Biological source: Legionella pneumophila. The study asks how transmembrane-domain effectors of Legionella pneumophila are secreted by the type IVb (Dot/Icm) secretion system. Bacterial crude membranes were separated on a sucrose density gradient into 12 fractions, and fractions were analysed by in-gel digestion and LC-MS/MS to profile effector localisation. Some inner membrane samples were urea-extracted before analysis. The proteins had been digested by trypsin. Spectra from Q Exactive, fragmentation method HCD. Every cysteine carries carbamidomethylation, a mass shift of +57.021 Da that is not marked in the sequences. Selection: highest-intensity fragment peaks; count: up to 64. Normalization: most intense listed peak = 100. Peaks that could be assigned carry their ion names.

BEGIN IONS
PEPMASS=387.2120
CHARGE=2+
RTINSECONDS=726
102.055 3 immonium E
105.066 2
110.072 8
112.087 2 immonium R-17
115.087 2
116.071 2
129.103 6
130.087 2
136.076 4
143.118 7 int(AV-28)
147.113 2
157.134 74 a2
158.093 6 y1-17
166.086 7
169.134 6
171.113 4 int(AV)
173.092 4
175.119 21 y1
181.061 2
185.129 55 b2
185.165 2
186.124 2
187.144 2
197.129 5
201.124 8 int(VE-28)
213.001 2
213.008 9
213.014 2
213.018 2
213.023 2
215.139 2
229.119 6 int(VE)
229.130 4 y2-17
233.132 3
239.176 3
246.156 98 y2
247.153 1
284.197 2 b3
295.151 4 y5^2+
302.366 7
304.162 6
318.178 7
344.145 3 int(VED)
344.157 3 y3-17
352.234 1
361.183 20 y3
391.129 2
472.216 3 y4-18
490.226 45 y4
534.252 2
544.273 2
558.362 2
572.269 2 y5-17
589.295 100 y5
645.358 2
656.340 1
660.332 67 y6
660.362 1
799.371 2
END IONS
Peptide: IAVEDAR (confidence 0.50); LAVEDAR (confidence 0.50)
The I/L forms fit the peaks equally well.